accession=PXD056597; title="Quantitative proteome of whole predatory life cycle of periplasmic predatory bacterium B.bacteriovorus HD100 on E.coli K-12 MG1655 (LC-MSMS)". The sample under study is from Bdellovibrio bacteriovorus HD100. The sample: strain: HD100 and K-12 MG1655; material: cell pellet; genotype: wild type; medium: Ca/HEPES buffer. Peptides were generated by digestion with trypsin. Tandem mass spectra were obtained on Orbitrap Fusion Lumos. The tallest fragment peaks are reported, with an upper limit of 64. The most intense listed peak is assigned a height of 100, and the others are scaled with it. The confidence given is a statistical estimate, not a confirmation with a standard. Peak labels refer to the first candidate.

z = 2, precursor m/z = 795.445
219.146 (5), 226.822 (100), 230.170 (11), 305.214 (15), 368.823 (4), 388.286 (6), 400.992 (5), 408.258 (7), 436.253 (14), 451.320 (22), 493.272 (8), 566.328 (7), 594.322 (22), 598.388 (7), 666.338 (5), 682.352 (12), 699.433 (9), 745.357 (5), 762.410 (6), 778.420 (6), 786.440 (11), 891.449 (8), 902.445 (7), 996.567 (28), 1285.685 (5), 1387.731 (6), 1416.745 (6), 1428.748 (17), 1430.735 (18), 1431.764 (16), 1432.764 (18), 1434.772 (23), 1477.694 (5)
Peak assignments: y6 996.57; y1 451.32; b3 594.32; cleaved tag 305.21; b1 436.25; parent-18^2+ 786.44; y3 699.43; b6 891.45; b2 493.27; a1 408.26; y2 598.39; a3 566.33; b5 762.41
Best match: [+304.2071]-MGTPAETFK[+304.2071]
Certainty: very high, 99%
Molecular formula: C59[13C]14H118N12[15N]4O20S
Matched intensity: 37%
Backbone bonds with an ion: 7 of 8
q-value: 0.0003
Taxon: Bdellovibrio bacteriovorus
Neutral mass: 1588.875 Da